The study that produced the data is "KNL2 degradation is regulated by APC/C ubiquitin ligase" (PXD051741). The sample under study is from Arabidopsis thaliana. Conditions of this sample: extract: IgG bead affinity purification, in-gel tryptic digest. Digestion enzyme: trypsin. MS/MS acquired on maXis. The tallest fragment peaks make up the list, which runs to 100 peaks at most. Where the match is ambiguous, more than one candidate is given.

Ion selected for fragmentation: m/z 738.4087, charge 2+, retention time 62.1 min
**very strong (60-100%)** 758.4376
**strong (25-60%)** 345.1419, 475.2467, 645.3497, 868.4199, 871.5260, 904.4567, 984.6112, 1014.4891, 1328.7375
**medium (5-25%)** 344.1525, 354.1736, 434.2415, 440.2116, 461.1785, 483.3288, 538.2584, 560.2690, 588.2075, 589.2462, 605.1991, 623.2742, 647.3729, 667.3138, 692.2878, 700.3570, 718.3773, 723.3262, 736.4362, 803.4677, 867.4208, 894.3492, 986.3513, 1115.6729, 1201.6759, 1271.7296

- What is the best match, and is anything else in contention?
  FGASELLLGLNVDK, 0.99

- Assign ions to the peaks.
  475.2467 [y4+], 645.3497 [y6+], 758.4376 [y7+], 871.5260 [y8+], 984.6112 [y9+], 1271.7296 [y12+], 1328.7375 [y13+], 718.3773 [b7+], 700.3570 [b7-H2O+], 345.1419 [int GASE]

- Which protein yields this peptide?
  phosphoglucomutase (alpha-D-glucose-1,6-bisphosphate-dependent) (AT9943_LOCUS2029, A0A7G2DSK9), residues 360 to 373; number of other genes with the same peptide: 4.

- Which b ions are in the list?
  b7.

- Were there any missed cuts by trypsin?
  No, none.

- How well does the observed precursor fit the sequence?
  The error is -0.2 ppm, given a calculated m/z of 738.4088.